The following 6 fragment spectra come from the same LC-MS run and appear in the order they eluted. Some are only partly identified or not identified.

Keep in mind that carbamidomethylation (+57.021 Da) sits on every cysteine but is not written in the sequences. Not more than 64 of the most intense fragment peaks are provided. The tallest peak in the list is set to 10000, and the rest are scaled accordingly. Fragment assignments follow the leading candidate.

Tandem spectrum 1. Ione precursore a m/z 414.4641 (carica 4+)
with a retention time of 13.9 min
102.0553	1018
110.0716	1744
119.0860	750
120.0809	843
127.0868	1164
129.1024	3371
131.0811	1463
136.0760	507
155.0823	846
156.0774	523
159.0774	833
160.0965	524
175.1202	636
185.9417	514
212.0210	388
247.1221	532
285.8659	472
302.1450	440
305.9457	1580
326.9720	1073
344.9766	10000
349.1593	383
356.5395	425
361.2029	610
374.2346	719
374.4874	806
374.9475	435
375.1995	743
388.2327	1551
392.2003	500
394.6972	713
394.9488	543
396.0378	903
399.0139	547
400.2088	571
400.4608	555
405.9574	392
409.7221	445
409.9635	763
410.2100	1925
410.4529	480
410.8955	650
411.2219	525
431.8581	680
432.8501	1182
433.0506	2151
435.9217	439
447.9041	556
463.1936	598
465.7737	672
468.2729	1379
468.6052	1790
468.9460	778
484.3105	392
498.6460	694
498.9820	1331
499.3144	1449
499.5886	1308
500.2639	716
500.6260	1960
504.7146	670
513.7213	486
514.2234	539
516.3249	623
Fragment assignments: y1 (175.1202), y3 (388.2327), y4 (516.3249), y8++ (465.7737), y9+++ (356.5395), y10+++ (410.8955), y12+++ (499.5886), y12++++ (374.9475), y13++++ (400.2088), b2 (159.0774), b8++ (463.1936), b9++ (513.7213), b9-H2O++ (504.7146), a2 (131.0811), prec-H2O++++ (409.9635), prec-NH3++++ (410.2100), imm E (102.0553), imm H (110.0716), imm Y (136.0760), y12++++ iso1 (375.1995), y13++++ iso1 (400.4608), b9++ iso1 (514.2234)
Proposed peptide: GTHEYHAETIKNVR
Reliability: 99%
Other possibilities: none

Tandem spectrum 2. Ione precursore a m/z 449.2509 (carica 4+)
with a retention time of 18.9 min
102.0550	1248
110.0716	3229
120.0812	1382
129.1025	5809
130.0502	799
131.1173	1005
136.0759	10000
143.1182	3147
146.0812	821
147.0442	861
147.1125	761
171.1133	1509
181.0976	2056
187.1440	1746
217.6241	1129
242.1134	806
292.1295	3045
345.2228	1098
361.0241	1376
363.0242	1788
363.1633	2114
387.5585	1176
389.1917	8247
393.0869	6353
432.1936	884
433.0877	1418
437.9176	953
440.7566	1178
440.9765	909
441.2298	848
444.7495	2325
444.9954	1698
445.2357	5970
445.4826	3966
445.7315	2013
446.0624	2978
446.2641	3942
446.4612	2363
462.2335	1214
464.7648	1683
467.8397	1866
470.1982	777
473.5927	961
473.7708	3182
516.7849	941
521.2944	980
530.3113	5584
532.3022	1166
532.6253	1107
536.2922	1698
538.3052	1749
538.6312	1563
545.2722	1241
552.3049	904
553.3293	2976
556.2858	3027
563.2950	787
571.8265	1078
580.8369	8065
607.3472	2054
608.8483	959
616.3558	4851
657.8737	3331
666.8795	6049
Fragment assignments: y1 (147.1125), y7++ (473.7708), y8++ (530.3113), y9++ (580.8369), y9+++ (387.5585), y10++ (616.3558), y11++ (666.8795), b2 (292.1295), b3 (363.1633), b4 (462.2335), y1-H2O (129.1025), y7-H2O++ (464.7648), y9-H2O++ (571.8265), y10-H2O++ (607.3472), y11-H2O++ (657.8737), b5-H2O (545.2722), prec-H2O++++ (444.7495), prec-NH3++++ (444.9954), imm E (102.0550), imm Y (136.0759)
Proposed peptide: YQAVTATLEEKRKEK
Reliability: 99%
Other possibilities: none

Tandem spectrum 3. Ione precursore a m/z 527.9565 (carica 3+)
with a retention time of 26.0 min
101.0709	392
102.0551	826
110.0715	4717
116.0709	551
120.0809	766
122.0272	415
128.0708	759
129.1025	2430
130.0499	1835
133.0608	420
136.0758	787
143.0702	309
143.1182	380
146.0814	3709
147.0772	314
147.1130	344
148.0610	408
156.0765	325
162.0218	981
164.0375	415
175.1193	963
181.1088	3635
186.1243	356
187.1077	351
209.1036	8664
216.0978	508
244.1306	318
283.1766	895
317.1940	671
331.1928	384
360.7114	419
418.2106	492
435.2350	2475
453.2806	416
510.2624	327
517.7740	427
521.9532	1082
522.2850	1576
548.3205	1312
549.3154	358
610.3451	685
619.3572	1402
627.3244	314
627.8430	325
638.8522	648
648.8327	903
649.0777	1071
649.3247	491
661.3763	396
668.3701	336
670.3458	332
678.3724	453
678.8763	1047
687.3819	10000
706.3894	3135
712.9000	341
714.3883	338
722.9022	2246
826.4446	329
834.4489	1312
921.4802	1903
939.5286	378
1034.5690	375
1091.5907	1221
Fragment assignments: y1 (175.1193), y3 (435.2350), y4 (548.3205), y5 (619.3572), y6 (706.3894), y7 (834.4489), y8 (921.4802), y9 (1034.5690), y10 (1091.5907), y11++ (610.3451), y12++ (638.8522), y13++ (687.3819), y14++ (722.9022), b2 (209.1036), b7 (661.3763), b7++ (331.1928), b11++ (517.7740), y3-NH3 (418.2106), y13-H2O++ (678.3724), y14-NH3++ (714.3883), a2 (181.1088), prec-H2O+++ (521.9532), prec-NH3+++ (522.2850), GK internal (186.1243), SQ internal (216.0978), PGK internal (283.1766), PGKGL internal (453.2806), imm Q (101.0709), imm H (110.0715), imm Y (136.0758)
Proposed peptide: HAPGKGLSQSALPYR
Reliability: 99%
Other possibilities: none

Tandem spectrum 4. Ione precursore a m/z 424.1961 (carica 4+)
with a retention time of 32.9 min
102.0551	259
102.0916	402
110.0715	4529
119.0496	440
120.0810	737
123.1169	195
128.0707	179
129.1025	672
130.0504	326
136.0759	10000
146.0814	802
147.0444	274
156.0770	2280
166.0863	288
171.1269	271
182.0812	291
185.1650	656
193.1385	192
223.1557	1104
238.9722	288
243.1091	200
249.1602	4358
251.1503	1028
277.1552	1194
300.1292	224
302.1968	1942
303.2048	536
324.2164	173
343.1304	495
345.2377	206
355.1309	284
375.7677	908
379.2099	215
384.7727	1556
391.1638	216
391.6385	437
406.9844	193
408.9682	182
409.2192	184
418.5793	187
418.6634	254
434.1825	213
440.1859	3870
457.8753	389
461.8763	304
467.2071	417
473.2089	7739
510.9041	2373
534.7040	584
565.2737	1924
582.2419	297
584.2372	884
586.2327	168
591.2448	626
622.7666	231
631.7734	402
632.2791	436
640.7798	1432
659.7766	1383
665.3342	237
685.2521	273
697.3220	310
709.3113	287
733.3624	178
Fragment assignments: none
Proposed peptide: not identified

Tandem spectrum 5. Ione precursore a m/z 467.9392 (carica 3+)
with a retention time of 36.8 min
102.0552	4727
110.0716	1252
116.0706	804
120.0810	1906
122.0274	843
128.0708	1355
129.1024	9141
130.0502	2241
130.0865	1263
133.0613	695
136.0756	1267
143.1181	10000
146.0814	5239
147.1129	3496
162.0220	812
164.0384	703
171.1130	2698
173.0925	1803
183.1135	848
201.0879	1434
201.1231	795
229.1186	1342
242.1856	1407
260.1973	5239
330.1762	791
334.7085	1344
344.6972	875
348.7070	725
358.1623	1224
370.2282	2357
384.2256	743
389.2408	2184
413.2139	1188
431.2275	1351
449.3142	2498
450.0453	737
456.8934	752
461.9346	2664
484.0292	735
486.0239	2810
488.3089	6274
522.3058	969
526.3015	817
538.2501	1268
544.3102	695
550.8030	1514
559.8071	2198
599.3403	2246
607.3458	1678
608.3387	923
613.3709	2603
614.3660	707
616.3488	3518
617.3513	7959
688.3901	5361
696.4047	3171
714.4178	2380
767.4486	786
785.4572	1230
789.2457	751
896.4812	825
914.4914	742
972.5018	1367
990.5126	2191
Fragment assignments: y1 (147.1129), y2 (260.1973), y3 (389.2408), y4 (488.3089), y5 (617.3513), y6 (688.3901), y6++ (344.6972), y10 (990.5126), y11++ (559.8071), y12++ (616.3488), b2 (171.1130), b7 (613.3709), b8 (714.4178), b9 (785.4572), b10 (914.4914), y1-H2O (129.1024), y1-NH3 (130.0865), y2-H2O (242.1856), y5-H2O (599.3403), y10-H2O (972.5018), y11-H2O++ (550.8030), y12-H2O++ (607.3458), b8-H2O (696.4047), b8-H2O++ (348.7070), b9-H2O (767.4486), b9-H2O++ (384.2256), b10-H2O (896.4812), a2 (143.1181), prec-H2O+++ (461.9346), TA internal (173.0925), AE internal (201.0879), EV-CO internal (201.1231), EV internal (229.1186), KGSG internal (330.1762), EVE internal (358.1623), imm E (102.0552)
Proposed peptide: GLIKGSGTAEVELK
Reliability: 99%
Other possibilities: none

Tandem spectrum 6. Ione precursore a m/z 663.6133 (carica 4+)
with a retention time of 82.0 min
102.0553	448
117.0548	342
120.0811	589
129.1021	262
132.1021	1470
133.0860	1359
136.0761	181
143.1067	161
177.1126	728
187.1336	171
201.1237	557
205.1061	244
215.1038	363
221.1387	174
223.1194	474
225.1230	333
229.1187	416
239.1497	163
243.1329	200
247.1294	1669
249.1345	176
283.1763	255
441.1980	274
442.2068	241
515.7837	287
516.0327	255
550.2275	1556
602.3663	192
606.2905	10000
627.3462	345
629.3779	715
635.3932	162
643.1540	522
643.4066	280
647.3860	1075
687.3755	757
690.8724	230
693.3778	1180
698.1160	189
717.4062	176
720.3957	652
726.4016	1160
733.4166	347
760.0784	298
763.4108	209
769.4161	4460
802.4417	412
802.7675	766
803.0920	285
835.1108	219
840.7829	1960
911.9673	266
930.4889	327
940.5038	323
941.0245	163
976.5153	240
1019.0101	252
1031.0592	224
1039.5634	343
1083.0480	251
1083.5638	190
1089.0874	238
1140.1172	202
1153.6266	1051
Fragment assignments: y1 (132.1021), y2 (247.1294), b2 (243.1329), b10++ (602.3663), b12++ (733.4166), b16++ (940.5038), b16+++ (627.3462), b18++ (1039.5634), b18+++ (693.3778), b19++ (1089.0874), b19+++ (726.4016), b20++ (1153.6266), b20+++ (769.4161), b21+++ (802.4417), b22+++ (840.7829), y2-H2O (229.1187), y18-H2O++ (1019.0101), b2-H2O (225.1230), b18-NH3++ (1031.0592), a1 (102.0553), TV internal (201.1237), VD internal (215.1038), imm F (120.0811)
Proposed peptide: [Acetyl]-SILKIHAREIFDSRGNPTVEVDL
Reliability: 90%
Other possibilities: none

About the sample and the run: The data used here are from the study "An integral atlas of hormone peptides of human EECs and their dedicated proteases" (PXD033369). Species: Homo sapiens. Sample details: genotype: CPE knockout. No protease step here; the peptides were measured undigested. Mass spectrometer used: Orbitrap Exploris 480.